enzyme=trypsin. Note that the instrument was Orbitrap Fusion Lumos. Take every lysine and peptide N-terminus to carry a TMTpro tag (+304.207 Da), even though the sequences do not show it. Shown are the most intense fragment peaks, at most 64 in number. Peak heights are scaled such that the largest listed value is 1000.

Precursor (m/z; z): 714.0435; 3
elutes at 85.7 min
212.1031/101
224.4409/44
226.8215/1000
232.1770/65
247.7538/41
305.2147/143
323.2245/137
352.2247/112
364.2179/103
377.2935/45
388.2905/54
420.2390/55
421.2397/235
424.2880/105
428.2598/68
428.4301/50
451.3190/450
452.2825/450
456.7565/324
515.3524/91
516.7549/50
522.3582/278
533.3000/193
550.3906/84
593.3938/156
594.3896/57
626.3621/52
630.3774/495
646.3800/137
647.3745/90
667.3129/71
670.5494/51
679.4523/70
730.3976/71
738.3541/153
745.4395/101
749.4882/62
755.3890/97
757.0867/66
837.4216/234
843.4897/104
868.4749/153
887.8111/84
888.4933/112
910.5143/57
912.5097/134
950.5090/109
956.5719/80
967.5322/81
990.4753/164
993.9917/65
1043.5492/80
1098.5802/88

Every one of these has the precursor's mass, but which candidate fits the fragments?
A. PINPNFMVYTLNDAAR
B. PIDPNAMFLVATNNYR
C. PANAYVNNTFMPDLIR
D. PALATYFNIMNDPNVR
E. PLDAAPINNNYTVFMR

(B)
Matched b and y fragment ions: 1 for A, 8 for B, 0 for C, 0 for D and 2 for E.

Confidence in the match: 0.99
Assignments:
- 305.2147: intact tag
- 515.3524: b2
- 630.3774: b3
- 667.3129: y5
- 738.3541: y6
- 837.4216: y7
- 912.5097: b6
- 950.5090: y8
- 1043.5492: b7